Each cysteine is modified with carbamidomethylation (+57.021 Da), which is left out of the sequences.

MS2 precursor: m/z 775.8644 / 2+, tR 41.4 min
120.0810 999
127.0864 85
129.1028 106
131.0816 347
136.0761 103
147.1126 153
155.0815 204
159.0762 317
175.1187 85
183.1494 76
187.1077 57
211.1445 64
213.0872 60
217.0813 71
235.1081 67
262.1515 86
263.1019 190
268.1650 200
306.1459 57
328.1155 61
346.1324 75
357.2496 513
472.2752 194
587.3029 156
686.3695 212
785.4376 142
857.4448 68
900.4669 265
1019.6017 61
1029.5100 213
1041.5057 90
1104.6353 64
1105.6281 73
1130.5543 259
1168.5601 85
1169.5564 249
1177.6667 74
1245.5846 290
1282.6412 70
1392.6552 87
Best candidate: SAFDTEDVVDDPLK
Assignment confidence: very strong, 99%
Modifications: none | Molecular formula: C67H103N15O27 | Monoisotopic mass: 1549.7148 Da | Precursor error: -0.3 ppm | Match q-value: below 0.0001 | Protein match: Uncharacterized protein (MXAN_2426, Q1D9M7) | Protein positions: 113-126 | Protein's organism: Myxococcus xanthus | Residues whose order the peaks leave open: S1-A2, P12-L13
Annotated peaks: 120.08 is immonium F | 129.10 is y1-H2O+ | 131.08 is a2+ | 147.11 is y1+ | 159.08 is b2+ | 183.15 is int PL-CO | 211.14 is int PL | 213.09 is int DP | 217.08 is int DT | 235.11 is int FD-CO | 263.10 is int FD | 306.15 is b3+ | 328.12 is int DDP | 357.25 is y3+ | 472.28 is y4+ | 587.30 is y5+ | 686.37 is y6+ | 785.44 is y7+ | 900.47 is y8+ | 1029.51 is y9+ | 1130.55 is y10+ | 1245.58 is y11+ | 1392.66 is y12+

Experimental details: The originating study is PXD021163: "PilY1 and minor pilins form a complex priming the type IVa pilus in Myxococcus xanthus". The biological material was derived from Myxococcus xanthus DK 1622. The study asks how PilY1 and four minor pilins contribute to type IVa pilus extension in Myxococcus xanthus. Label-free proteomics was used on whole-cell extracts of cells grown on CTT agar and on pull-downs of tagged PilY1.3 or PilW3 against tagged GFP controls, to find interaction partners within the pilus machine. Recorded for this sample: strain: DK1622 derivative. Enzyme used for proteolysis: trypsin. Mass spectrometer: Q Exactive.